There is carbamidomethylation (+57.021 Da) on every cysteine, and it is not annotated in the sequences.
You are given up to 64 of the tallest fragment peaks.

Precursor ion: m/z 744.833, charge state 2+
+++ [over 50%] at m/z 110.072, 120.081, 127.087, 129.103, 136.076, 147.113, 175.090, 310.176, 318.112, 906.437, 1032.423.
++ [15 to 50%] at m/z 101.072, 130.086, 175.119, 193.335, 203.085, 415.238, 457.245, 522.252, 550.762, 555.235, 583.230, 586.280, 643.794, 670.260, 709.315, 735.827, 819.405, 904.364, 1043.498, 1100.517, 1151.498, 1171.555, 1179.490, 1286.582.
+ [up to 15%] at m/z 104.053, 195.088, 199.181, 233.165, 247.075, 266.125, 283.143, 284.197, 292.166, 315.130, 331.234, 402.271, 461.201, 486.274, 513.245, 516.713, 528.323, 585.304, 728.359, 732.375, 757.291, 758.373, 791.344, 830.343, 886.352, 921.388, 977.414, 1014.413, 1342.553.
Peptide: AMDAGHSSFQFYK, very strong
Elemental formula: C67H93N17O20S
Calculated monoisotopic mass: 1487.6503 Da
Share of listed intensity explained: 85%
From protein: Cathepsin L2 (CTSV, O60911)
Species: Homo sapiens
Residues whose order the peaks leave open: none
Peak identities: immonium Y at 136.076, y1 at 147.113, immonium F at 120.081, y7 at 906.437, y2 at 310.176, b3 at 318.112, a2 at 175.090, b10 at 1032.423, y1-18 at 129.103, immonium H at 110.072, b11 at 1179.490, y9 at 1100.517, y3 at 457.245, y10^2 at 586.280, y1-17 at 130.086, y11 at 1286.582, y8^2 at 522.252, b2 at 203.085, y11^2 at 643.794, a6 at 555.235, b6 at 583.230, y8 at 1043.498, y6 at 819.405, prec-18^2 at 735.827, y12^2 at 709.315, y10 at 1171.555, b9 at 904.364, immonium Q at 101.072, y9^2 at 550.762, b7 at 670.260, a11 at 1151.498, b10^2 at 516.713, b12 at 1342.553, y2-18 at 292.166, b8 at 757.291, y8-18^2 at 513.245, b10-18 at 1014.413, y4 at 585.304, int(MD) at 247.075, int(GH) at 195.088, int(AGH) at 266.125, y5 at 732.375, immonium M at 104.053, b9-18 at 886.352

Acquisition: The sample material stems from Homo sapiens. Recorded for this sample: material: saliva; clinical group: healthy; fraction: 4. Fragmentation = HCD.